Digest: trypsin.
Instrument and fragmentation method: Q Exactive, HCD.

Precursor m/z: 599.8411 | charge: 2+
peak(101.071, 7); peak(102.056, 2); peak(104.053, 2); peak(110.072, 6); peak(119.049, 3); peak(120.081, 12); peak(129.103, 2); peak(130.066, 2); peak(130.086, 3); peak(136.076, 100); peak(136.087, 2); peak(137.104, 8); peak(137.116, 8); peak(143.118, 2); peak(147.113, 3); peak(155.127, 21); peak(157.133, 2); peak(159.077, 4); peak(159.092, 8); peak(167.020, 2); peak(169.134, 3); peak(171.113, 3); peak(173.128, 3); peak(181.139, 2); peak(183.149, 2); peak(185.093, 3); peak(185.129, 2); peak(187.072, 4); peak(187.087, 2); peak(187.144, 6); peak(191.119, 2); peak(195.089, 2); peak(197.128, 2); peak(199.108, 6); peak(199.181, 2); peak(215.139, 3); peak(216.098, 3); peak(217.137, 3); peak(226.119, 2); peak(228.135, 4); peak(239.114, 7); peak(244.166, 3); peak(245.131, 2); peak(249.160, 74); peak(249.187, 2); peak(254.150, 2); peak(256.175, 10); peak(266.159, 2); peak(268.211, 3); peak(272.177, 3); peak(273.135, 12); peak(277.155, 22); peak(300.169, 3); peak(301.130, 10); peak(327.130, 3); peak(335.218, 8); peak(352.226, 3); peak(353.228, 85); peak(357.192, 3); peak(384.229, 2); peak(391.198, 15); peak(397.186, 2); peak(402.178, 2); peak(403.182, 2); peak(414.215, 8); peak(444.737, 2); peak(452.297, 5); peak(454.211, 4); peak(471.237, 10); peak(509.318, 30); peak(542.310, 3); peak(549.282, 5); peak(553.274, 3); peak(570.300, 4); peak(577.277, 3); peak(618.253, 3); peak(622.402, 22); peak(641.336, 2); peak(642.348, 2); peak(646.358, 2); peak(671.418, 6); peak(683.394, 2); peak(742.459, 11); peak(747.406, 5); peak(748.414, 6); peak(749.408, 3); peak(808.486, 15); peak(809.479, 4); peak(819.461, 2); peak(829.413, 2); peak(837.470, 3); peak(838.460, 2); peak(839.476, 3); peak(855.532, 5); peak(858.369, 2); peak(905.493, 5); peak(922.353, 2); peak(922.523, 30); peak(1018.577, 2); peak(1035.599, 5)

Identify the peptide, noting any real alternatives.
YLNWIGVPTK(+8)
Probability: 99%

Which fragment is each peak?
136.08 → imm. Y
137.12 → y1-H2O
143.12 → internal IG-CO
155.13 → y1
159.09 → imm. W
169.13 → internal VP-CO
171.11 → internal IG
197.13 → internal VP
199.11 → internal PT
228.14 → internal LN
249.16 → a2
254.15 → internal GVP
256.18 → y2
272.18 → internal WI-CO
273.14 → internal NW-CO
277.16 → b2
300.17 → internal WI
301.13 → internal NW
335.22 → y3-H2O
353.23 → y3
357.19 → internal WIG
391.20 → b3
414.22 → internal LNW
452.30 → y4
471.24 → internal NWIG
509.32 → y5
549.28 → a4
577.28 → b4
622.40 → y6
808.49 → y7
905.49 → y8-NH3
922.52 → y8
1018.58 → y9-NH3

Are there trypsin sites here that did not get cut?
No site was missed.

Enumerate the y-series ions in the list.
y1, y2, y3, y4, y5, y6, y7 and y8.

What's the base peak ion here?
Peak m/z 136.076 -> imm. Y: the immonium ion of tyrosine.